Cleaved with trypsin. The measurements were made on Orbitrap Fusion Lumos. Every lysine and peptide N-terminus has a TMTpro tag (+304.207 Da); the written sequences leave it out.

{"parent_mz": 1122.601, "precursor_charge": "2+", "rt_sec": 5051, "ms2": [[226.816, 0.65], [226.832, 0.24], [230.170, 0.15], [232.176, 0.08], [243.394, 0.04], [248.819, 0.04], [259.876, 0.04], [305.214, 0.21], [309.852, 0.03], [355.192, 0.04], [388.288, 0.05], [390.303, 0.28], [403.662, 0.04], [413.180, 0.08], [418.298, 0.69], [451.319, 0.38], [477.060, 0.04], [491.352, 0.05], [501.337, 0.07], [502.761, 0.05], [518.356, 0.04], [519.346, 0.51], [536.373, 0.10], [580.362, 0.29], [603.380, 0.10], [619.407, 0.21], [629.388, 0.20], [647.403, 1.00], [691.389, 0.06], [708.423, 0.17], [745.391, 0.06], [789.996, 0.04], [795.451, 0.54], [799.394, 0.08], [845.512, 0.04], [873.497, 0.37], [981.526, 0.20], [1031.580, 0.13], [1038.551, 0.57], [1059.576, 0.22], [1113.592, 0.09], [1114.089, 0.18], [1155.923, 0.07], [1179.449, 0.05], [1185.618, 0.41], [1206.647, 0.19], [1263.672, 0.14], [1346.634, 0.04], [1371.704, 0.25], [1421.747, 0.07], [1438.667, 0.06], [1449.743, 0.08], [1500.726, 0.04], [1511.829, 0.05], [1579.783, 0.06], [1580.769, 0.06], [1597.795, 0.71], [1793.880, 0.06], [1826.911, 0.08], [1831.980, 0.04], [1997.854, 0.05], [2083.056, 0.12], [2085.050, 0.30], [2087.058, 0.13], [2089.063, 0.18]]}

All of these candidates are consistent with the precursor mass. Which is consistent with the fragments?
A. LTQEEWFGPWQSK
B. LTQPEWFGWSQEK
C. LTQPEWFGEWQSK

Result: B, LTQPEWFGWSQEK. A count of matched b and y ions gives 8 for A, 20 for B and 17 for C.

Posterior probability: 0.99
Identified fragments: 305.214 is cleaved tag; 390.303 is a1; 413.180 is PEW internal; 418.298 is b1; 451.319 is y1; 491.352 is a2; 501.337 is b2-H2O; 519.346 is b2; 580.362 is y2; 619.407 is a3; 629.388 is b3-H2O; 647.403 is b3; 691.389 is y3-NH3; 708.423 is y3; 795.451 is y4; 799.394 is y10++; 873.497 is b5; 981.526 is y5; 1031.580 is a6; 1038.551 is y6; 1059.576 is b6; 1113.592 is precursor-H2O++; 1114.089 is precursor-NH3++; 1185.618 is y7; 1206.647 is b7; 1263.672 is b8; 1371.704 is y8; 1421.747 is a9; 1449.743 is b9; 1579.783 is y10-H2O; 1580.769 is y10-NH3; 1597.795 is y10; 1793.880 is b12; 1826.911 is y12